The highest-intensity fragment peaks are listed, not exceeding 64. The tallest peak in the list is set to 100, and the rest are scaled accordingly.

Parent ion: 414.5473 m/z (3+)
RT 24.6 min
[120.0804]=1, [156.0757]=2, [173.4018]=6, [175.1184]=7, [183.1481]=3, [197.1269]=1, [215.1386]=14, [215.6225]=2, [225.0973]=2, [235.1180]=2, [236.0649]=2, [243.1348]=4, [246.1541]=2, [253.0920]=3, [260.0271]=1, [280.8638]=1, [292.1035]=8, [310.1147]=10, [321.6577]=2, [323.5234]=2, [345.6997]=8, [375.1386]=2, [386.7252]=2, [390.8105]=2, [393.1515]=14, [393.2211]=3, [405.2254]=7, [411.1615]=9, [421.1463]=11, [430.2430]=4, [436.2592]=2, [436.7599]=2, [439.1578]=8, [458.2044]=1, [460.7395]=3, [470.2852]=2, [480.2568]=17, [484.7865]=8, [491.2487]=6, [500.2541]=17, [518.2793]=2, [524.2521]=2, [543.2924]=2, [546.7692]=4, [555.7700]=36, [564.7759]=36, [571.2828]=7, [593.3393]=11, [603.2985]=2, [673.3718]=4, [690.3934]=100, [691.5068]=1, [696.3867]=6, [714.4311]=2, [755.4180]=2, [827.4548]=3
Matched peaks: 120.08 -> imm. F | 175.12 -> y1 | 215.14 -> a2 | 225.10 -> int(DH-CO) | 235.12 -> int(HP) | 243.13 -> b2 | 246.15 -> y2 | 253.09 -> int(DH) | 310.11 -> int(GDH) | 345.70 -> y6 2+ | 393.22 -> y3 | 405.23 -> y7-H2O 2+ | 439.16 -> int(EGDH) | 480.26 -> y4 | 491.25 -> y9-H2O 2+ | 500.25 -> y9 2+ | 555.77 -> y10-H2O 2+ | 564.78 -> y10 2+ | 593.34 -> y5 | 673.37 -> y6-NH3 | 690.39 -> y6 | 827.45 -> y7
Sequence: IEGDHPLSFAR
Certainty: high
Mods: none
Monoisotopic mass: 1240.6200 Da
Precursor error: +0.0 ppm
Matched intensity: 71%
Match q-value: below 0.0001
Cleavage: one end was not made by the enzyme

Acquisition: Species: Ferrimicrobium acidiphilum DSM 19497. Sample conditions: strain: DSM 19497; material: cells. The digest was prepared with trypsin. Measured on Orbitrap Fusion (HCD).